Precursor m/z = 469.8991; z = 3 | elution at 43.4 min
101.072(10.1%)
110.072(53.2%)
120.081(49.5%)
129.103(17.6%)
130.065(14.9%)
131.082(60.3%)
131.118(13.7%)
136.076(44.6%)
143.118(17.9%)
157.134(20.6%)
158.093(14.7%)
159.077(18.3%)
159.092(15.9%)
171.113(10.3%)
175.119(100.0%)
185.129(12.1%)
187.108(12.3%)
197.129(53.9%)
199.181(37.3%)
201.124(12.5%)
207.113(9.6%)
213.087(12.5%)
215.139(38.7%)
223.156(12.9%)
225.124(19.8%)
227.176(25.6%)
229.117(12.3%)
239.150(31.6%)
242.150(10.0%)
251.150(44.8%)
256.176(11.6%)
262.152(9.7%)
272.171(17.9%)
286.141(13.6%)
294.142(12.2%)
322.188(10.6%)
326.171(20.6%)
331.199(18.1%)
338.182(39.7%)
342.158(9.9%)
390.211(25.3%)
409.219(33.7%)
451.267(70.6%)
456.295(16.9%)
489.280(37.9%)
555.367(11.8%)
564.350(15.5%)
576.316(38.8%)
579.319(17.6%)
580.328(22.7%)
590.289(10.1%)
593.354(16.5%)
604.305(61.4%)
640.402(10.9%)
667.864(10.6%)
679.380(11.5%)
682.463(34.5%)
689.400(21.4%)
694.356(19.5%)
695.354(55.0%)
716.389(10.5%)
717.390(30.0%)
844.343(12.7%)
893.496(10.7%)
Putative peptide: FGHC[+57.0215]LNDLLYR, probability 99%
Mods: carbamidomethylation on C4
Elemental formula: C63H94N18O17S
Calculated mass: 1406.6765 Da
Precursor mass error: -0.7 ppm
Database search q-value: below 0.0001
Protein match: Formyltetrahydrofolate deformylase (purU, Q0RNC9)
Protein positions: 127-137
Ion assignments: 110.072 -> imm(H), 120.081 -> imm(F), 136.076 -> imm(Y), 158.093 -> y1-NH3, 175.119 -> y1, 338.182 -> y2, 342.158 -> b3, 451.267 -> y3, 564.350 -> y4, 679.380 -> y5, 844.343 -> b7
Apparently also in the isolation window: LHPDLILDVQSR/3 at m/z 469.26, with 251.150 -> b2, 262.152 -> y2, 390.211 -> y3, 489.280 -> y4, 576.316 -> b5, 604.305 -> y5, 689.400 -> b6, 717.390 -> y6

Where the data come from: Sample organism: Frankia alni ACN14a. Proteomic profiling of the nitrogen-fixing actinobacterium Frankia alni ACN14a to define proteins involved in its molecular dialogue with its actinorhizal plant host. Sample conditions: strain: ACN14a. Cleavage enzyme: trypsin. Data were collected on Q Exactive.